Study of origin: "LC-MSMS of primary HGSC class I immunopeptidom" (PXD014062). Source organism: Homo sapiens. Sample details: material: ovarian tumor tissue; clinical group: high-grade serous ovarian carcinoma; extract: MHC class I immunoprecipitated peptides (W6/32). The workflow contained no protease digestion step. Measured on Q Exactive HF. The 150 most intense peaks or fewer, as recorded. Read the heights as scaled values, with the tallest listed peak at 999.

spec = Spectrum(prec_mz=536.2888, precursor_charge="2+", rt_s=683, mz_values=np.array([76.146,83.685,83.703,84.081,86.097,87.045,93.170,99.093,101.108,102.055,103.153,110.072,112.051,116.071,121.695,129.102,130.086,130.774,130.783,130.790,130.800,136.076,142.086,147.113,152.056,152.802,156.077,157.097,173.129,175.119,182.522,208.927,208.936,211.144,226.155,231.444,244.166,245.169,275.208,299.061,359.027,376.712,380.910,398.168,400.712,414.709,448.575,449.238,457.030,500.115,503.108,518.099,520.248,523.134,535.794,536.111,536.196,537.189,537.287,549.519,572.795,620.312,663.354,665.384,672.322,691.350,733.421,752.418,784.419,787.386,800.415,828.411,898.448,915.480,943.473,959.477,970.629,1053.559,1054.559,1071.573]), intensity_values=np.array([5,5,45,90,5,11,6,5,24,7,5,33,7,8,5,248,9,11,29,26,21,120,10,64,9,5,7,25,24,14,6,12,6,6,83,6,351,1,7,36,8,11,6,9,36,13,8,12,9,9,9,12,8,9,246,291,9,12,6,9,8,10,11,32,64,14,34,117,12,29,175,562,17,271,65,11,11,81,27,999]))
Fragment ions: 147.113 is y1, 244.166 is y2, 665.384 is y6, 752.418 is y7, 376.712 is y7^2, 915.480 is y8, 157.097 is b2, 620.312 is b6, 691.350 is b7, 828.411 is b8, 414.709 is b8^2, 130.086 is y1-NH3, 226.155 is y2-H2O, 898.448 is y8-NH3, 449.238 is y8-H2O^2, 129.102 is a2, 663.354 is a7, 800.415 is a8, 1071.573 is precursor, 84.081 is imm(K-NH3), 101.108 is imm(K), 110.072 is imm(H), 136.076 is imm(Y), 245.169 is y2 M+1
Candidates:
- GVYSGRAHPK	0.99
Modified residues: none
Calculated mass: 1070.5621 Da
Matched intensity: 70%
Cleavages seen: 7 of 9
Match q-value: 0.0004
Protein's organism: Homo sapiens
Observed mass: 1070.563 Da
Order not shown by the fragments: G1-V2, G5-R6